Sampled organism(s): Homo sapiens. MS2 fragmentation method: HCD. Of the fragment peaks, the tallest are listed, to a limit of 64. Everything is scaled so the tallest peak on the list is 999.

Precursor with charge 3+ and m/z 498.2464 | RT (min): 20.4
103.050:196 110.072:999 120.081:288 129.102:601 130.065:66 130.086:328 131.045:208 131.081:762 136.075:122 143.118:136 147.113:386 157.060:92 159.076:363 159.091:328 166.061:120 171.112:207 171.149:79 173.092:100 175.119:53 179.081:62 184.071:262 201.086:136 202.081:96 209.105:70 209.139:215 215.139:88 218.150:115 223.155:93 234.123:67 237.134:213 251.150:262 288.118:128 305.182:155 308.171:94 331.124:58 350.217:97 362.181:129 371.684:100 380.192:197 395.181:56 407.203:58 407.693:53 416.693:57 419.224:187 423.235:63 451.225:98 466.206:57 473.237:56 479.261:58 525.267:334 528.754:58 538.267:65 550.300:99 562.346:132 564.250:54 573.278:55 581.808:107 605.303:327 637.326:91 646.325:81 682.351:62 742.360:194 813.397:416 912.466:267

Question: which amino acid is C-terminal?
It is lysine (K).

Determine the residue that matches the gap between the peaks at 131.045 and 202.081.
They sit 71.036 apart, and that matches alanine (A) (residue mass 71.037).

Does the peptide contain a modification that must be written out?
Yes, the peptide bears carbamylation on the N-terminus.

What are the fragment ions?
103.050: a_1, 110.072: immonium H, 129.102: y_1-H2O, 130.086: y_1-NH3, 131.045: b_1, 131.081: int. SA-CO, 143.118: int. VA-CO, 147.113: y_1, 159.076: int. SA, 159.091: immonium W, 171.112: int. VA, 173.092: int. AE-CO, 184.071: b_2-H2O, 201.086: int. AE, 202.081: b_2, 209.139: int. HV-CO, 218.150: y_2, 223.155: int. LH-CO, 237.134: int. HV, 251.150: int. LH, 305.182: y_3, 308.171: int. HVA, 331.124: b_3, 350.217: int. LHV, 362.181: int. ELH-H2O, 371.684: y_6(2+), 380.192: int. ELH, 395.181: int. AHW, 407.203: y_7(2+), 419.224: y_4, 479.261: int. ELHV, 525.267: y_9(2+), 528.754: b_9-H2O(2+), 581.808: y_10(2+), 605.303: y_5, 637.326: y_11-H2O(2+), 646.325: y_11(2+), 742.360: y_6, 813.397: y_7, 912.466: y_8

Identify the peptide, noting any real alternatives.
  (carb)-SAELHVAHWNSAK [0.99]

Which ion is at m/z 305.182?
At m/z 305.182: y_3, corresponding to the last 3 residues (SAK), charge 1+.